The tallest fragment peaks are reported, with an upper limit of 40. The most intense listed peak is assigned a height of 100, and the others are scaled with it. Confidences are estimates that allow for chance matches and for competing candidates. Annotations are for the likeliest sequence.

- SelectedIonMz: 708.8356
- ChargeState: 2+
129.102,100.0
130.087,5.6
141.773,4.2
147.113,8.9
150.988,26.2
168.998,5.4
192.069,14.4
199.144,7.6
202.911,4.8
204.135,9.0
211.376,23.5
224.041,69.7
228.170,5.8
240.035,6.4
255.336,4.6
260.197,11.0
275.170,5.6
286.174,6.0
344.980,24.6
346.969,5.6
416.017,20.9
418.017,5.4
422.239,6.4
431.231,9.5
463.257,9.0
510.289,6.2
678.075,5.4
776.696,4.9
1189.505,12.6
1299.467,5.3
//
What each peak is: y(1) +K 147.113, y(2) +G 204.135, y(3) +A 275.170, y(4) +F 422.239, y(11) 1189.505, b(2) +VK 228.170, y(1)-H2O 129.102, y(1)-NH3 130.087
ID: VKAEDSDSYFAGK
Estimated confidence: probable
PTMs: none
Formula: C62H93N15O23
Error: -0.2 ppm
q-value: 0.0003
Protein: DNA ligase (ligA, O31498)
Residues: 586-598
Neutral mass: 1415.657 Da

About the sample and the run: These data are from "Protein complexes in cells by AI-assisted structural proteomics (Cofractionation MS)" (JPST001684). This sample is of Bacillus subtilis subsp. subtilis str. 168 origin. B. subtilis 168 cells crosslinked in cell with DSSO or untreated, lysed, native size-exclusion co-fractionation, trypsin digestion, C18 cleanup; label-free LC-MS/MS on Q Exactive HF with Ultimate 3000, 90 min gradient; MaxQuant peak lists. Recorded for this sample: strain: 168. Cleaved with trypsin.